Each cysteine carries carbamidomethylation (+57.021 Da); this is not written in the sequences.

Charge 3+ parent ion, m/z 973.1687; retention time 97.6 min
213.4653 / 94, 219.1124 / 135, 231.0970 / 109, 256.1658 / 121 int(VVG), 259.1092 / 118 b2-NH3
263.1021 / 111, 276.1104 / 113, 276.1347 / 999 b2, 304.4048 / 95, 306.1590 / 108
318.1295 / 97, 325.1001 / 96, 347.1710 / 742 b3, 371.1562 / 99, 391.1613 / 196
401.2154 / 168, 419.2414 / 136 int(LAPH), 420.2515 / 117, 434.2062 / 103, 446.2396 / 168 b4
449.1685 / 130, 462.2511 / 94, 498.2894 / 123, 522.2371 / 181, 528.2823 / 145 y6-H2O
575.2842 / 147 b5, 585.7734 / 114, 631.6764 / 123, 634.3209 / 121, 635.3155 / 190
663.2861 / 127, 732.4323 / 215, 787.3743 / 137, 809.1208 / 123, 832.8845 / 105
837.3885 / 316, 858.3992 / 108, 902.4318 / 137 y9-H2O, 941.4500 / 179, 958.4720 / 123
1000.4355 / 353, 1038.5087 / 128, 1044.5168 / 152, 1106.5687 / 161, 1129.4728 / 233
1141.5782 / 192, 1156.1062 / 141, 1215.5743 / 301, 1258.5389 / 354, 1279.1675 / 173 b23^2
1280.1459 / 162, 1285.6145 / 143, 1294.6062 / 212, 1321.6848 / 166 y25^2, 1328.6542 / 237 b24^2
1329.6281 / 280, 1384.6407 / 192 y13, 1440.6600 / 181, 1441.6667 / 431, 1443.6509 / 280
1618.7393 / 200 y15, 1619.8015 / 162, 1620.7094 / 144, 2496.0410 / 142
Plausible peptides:
#1 FQAVEVVLTQLAPHTPHETWSGQVVGS | very likely, 90%
Monoisotopic mass: 2916.4770 Da
From protein: Cold shock domain-containing protein C2 (Csdc2, Q91YQ3)
Location: 128-154
Species: Mus musculus

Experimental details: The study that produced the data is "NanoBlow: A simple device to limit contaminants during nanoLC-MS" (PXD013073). Sample: Mus musculus. The sample: material: brain tryptic digest; dose: 100 ng peptide injected. The sample was digested using trypsin. For these measurements the instrument was Q Exactive and fragmentation was done by HCD.